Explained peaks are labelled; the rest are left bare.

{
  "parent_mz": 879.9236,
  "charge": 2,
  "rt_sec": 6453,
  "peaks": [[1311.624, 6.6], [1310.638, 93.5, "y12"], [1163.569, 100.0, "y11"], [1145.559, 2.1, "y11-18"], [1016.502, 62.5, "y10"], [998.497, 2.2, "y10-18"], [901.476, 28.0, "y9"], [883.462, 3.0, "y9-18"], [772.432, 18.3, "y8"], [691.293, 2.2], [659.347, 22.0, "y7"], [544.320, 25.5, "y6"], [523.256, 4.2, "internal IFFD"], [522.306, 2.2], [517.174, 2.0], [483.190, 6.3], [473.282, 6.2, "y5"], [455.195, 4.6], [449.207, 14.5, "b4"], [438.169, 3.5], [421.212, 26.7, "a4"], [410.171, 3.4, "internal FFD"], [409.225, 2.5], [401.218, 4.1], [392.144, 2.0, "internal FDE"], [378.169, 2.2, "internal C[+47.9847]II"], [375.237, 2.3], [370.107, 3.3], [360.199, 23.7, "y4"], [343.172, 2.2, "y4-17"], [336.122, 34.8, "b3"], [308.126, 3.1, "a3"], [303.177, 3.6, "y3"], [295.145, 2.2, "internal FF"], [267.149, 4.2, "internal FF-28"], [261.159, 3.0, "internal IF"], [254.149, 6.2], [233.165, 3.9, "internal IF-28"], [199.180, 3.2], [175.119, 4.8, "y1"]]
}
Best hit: AC[+47.9847]IIFFDEIDAIGGAR
Posterior probability: 0.85
Theoretical neutral mass: 1757.8294 Da
Share of listed intensity explained: 91%
Backbone bonds with an ion: 12 of 15
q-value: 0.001
Protein match: 26S proteasome regulatory subunit 7 homolog (SMACR_00604, A0A8S8ZNW1)
Measured neutral mass: 1757.833 Da

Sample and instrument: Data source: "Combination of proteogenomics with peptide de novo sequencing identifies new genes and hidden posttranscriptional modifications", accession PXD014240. Taxon: Sordaria macrospora. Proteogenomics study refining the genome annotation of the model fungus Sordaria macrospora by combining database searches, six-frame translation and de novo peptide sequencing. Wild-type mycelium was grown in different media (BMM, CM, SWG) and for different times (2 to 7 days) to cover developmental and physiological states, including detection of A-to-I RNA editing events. Sample details: strain: R19027 (wild type); genotype: wild type; genome: PRJNA391581; material: mycelium; time: 7 days; medium: BMM liquid medium; method: trypsin digestion, pH 8. For digestion, trypsin was used.